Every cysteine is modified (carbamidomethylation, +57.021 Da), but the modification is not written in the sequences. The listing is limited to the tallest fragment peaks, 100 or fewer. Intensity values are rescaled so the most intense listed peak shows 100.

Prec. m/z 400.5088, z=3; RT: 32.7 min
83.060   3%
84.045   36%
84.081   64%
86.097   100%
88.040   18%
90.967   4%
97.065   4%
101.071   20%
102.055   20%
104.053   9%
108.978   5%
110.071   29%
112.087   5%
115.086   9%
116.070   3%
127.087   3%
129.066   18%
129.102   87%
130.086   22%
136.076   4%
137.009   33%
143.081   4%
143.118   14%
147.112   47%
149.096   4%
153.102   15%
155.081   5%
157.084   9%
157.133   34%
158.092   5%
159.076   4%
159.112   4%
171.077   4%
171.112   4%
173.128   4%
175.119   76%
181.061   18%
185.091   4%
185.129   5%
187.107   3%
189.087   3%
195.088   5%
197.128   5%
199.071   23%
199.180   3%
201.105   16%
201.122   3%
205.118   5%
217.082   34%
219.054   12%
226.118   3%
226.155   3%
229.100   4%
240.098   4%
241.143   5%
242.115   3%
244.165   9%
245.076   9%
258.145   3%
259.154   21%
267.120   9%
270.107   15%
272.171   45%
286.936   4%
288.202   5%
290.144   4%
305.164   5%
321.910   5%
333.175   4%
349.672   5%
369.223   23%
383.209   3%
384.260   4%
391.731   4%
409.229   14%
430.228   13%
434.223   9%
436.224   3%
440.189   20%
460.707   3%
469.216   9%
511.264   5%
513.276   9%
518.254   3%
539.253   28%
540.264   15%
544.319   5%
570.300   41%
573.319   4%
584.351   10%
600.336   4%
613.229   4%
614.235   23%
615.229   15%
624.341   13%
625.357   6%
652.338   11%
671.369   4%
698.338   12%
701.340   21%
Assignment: DEQESAMHPR, probability 99%
Elemental formula: C47H74N16O19S | Theoretical neutral mass: 1198.5037 Da | Error: +0.7 ppm | Cleavages seen: 6 of 9 | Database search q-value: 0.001 | Neutral mass: 1198.505 Da | Order taken from the database: D1-E2, Q3-E4, S5-A6
Marked peaks: 175.12 -> y1; 272.17 -> y2; 84.05 -> immonium E-H2O; 217.08 -> a2; 110.07 -> immonium H; 101.07 -> immonium Q; 102.06 -> immonium E; 88.04 -> a1; 540.26 -> y4; 409.23 -> y3; 698.34 -> y6; 104.05 -> immonium M; 245.08 -> b2; 469.22 -> y8-H2O^2+; 158.09 -> y1-NH3; 205.12 -> y3^2+; 112.09 -> immonium R-NH3; 349.67 -> y6^2+

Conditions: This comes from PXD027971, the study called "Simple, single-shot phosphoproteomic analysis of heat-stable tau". The study covers Macaca mulatta and Rattus norvegicus. Conditions of this sample: material: dorsolateral prefrontal cortex; time: 19.5 years of age; age group: aged, low tau phosphorylation; extract: heat-stable fraction, total lysate (unenriched). Enzymatic digestion was performed using trypsin. Spectra were acquired on Q Exactive.